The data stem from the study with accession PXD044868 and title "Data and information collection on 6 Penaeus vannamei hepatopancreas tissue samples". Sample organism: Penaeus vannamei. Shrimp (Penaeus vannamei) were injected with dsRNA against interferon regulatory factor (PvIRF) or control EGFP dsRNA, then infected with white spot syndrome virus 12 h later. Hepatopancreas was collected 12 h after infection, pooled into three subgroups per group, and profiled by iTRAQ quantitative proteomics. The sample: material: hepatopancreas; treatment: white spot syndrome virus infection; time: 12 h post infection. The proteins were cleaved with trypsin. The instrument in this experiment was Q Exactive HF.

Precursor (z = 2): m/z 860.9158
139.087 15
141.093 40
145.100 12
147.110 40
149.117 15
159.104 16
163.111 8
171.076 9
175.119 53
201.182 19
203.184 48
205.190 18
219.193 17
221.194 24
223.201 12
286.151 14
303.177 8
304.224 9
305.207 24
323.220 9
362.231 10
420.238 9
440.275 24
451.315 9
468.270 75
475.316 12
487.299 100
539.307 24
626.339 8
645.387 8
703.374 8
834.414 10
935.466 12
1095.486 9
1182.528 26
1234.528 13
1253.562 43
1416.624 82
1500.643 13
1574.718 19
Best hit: (+304.21)-YASC(+57.02)TMTDALQR (99%)
Modifications: an iTRAQ 8-plex tag on the N-terminus and carbamidomethylation on C4 | Calculated mass: 1719.8227 Da | Precursor error: -3.3 ppm | Backbone bonds with an ion: 9 of 11 | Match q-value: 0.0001 | Protein: CTLU (A0A6B9D0F3) | Location: 149-160 | Observed mass: 1719.817 Da | Order not shown by the fragments: T7-D8, A9-L10
Assignments: 175.119 (y1) | 303.177 (y2) | 487.299 (y4) | 703.374 (y6) | 834.414 (y7) | 935.466 (y8) | 1095.486 (y9) | 1182.528 (y10) | 1253.562 (y11) | 468.270 (b1) | 539.307 (b2) | 626.339 (b3) | 1234.528 (b8) | 286.151 (y2-17) | 440.275 (a1)